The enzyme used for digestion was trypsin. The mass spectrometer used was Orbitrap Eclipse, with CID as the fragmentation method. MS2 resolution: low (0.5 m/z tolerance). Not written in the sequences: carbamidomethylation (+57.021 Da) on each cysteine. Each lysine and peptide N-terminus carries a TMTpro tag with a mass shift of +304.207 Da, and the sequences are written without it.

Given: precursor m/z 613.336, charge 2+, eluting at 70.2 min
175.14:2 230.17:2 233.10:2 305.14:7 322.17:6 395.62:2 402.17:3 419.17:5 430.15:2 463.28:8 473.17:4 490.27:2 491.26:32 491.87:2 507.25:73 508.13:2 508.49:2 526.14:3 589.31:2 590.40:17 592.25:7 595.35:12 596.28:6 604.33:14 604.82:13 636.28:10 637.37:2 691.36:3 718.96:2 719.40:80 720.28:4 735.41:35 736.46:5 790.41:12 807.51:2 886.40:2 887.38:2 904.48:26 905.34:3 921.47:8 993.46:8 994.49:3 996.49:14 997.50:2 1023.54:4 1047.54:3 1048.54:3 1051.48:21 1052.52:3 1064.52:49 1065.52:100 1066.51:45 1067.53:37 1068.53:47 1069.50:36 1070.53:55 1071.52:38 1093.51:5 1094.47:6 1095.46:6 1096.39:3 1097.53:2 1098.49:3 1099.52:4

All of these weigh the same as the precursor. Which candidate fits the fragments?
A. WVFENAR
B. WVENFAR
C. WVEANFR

WVEANFR, option C. Tally of matched b and y ions: 6 for A, 8 for B and 11 for C.

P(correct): 99%
Peak identities:
m/z 175.14: y1
m/z 305.14: y2-NH3
m/z 322.17: y2
m/z 419.17: y3-NH3
m/z 463.28: a1
m/z 490.27: y4-NH3
m/z 491.26: b1
m/z 507.25: y4
m/z 508.13: y4 iso1
m/z 590.40: b2
m/z 604.33: prec-H2O²⁺
m/z 636.28: y5
m/z 637.37: y5 iso1
m/z 691.36: a3
m/z 719.40: b3
m/z 720.28: b3 iso1
m/z 735.41: y6
m/z 736.46: y6 iso1
m/z 790.41: b4
m/z 904.48: b5
m/z 905.34: b5 iso1
m/z 1023.54: a6
m/z 1051.48: b6
m/z 1052.52: b6 iso1